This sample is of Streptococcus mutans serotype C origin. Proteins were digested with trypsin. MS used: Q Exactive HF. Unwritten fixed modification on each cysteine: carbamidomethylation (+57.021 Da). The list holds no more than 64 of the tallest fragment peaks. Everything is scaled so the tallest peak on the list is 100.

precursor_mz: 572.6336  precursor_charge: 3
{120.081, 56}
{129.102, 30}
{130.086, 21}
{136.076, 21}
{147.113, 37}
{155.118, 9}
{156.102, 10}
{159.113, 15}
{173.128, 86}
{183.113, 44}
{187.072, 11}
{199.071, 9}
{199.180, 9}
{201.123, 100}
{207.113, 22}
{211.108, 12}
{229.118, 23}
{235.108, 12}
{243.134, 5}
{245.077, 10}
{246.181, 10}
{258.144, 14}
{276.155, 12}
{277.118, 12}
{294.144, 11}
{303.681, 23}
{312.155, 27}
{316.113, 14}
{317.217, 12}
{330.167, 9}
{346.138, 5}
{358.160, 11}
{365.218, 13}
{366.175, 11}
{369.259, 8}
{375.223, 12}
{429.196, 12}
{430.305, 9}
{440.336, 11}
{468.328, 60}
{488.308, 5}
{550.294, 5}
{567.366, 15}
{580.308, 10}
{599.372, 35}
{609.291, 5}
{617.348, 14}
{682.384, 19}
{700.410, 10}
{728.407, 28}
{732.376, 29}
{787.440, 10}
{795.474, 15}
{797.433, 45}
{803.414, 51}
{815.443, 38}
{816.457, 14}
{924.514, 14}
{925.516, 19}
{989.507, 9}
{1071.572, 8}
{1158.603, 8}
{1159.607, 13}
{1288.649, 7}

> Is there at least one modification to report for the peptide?
None.

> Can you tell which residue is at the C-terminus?
Lysine, written K.

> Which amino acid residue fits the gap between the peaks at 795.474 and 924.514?
Measured gap 129.040 versus residue mass 129.043: a match to glutamate (E).

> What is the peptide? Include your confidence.
EVTVESFELDHIAVK
Assignment confidence: near certain, 99%
Lower-ranked matches: none found

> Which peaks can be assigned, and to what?
a2 201.123
imm. F 120.081
y1 147.113
y1-H2O 129.102
b3-H2O 312.155
b2 229.118
y1-NH3 130.086
y6 682.384
y7 795.474
y5 567.366
y3²⁺ 159.113
y8 924.514
y3 317.217
b2-H2O 211.108
internal ELD 358.160
internal LDH 366.175
y2 246.181
y4 430.305
b3 330.167
y10 1158.603
y9 1071.572
Looks chimeric with: RVLVMESVADELVEK/3 at m/z 572.97, with y2 276.155, b3 369.259, y3 375.223, b4 468.328, y4 488.308, b5 599.372, y5 617.348, b6 728.407, y6 732.376, y7 803.414, b7 815.443, y9 989.507